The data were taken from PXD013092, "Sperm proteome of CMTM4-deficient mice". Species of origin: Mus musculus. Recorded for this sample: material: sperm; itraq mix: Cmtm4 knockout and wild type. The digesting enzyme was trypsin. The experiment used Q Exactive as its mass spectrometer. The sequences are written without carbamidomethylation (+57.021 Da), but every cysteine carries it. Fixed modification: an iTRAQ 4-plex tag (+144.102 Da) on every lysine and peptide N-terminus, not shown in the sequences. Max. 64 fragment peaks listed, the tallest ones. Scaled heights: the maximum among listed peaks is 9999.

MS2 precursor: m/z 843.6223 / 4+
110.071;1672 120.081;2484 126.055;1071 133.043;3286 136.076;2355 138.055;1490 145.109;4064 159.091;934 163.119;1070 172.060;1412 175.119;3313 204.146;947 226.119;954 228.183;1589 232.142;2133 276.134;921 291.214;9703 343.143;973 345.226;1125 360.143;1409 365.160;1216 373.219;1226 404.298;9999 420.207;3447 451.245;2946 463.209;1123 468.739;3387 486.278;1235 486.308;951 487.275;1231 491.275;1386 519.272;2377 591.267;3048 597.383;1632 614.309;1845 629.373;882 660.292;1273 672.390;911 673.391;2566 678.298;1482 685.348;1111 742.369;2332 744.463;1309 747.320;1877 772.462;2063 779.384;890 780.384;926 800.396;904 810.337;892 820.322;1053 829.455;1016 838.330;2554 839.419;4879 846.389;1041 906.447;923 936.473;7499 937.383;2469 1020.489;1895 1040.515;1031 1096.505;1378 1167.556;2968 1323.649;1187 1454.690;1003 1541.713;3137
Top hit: GCTQSCVCTGGSIQCLSFQCPPGAYCK
Probability: 0.99
Mods: only the fixed ones
Molecular formula: C132[13C]6H219N39[15N]2O45S6
Share of listed intensity explained: 45%
Observed mass: 3370.460 Da
Order not fixed by the main ion series: G1-T3, V7-Q19
What each peak is:
291.214: y1
936.473: y7
839.419: y6
145.109: whole tag
468.739: y7++
133.043: immonium C(cam)
591.267: b4
451.245: y2
838.330: b6
120.081: immonium F
136.076: immonium Y
742.369: y5
614.309: y3
678.298: b5
1096.505: y8
660.292: b5-H2O
463.209: b3
685.348: y4
820.322: b6-H2O
226.119: int. PGA
276.134: int. FQ
810.337: a6